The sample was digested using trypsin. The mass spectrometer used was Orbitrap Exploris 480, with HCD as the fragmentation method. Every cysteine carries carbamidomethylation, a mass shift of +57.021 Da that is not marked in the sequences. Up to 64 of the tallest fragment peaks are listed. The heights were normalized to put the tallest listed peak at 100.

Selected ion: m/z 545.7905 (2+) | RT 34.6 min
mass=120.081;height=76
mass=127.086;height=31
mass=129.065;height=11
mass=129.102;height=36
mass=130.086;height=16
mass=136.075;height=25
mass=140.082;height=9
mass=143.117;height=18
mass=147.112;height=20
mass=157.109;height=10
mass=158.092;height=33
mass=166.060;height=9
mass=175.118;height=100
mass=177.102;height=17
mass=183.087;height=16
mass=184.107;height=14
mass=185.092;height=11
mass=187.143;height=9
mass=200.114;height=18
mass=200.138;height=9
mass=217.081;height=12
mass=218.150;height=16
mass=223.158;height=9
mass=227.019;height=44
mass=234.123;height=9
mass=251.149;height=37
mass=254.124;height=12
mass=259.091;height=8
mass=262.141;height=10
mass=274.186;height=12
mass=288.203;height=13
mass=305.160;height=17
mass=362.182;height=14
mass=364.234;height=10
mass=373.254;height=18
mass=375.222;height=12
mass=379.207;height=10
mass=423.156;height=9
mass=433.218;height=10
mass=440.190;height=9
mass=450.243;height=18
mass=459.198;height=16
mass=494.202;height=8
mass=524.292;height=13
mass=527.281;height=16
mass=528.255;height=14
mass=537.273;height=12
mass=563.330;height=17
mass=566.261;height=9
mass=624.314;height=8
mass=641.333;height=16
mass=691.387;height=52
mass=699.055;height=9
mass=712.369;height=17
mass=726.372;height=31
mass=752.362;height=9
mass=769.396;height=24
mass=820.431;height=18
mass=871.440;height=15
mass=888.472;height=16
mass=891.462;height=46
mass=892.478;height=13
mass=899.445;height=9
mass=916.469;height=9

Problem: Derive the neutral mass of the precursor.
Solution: 1089.566 Da, from (m/z − 1.00728) × 2.

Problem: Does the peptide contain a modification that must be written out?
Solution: Yes, record carbamylation on the N-terminus.

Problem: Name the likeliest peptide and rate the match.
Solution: [Carbamyl]-RAEGAIAGFR
Posterior probability: 90%

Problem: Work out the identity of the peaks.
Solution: imm(F) 120.081 | GA internal 129.065 | y1-H2O 157.109 | y1-NH3 158.092 | y1 175.118 | b1 200.114 | b2-NH3 254.124 | y2-NH3 305.160 | y3-NH3 362.182 | y3 379.207 | y4-NH3 433.218 | b4-NH3 440.190 | y4 450.243 | b5 528.255 | precursor-NH3^2 537.273 | y5 563.330 | b6-NH3 624.314 | b6 641.333 | y7 691.387 | b7 712.369 | b8-NH3 752.362 | b8 769.396 | y8 820.431 | a9 888.472 | y9 891.462 | b9-NH3 899.445 | b9 916.469

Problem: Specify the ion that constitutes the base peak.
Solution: m/z 175.118 corresponds to y1, i.e. the last residue (R), charge 1+.

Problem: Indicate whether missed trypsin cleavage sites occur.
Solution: The peptide has 1, after R1.

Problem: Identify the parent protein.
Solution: Epiplakin (EPPK1, P58107), residues 1003 to 1012.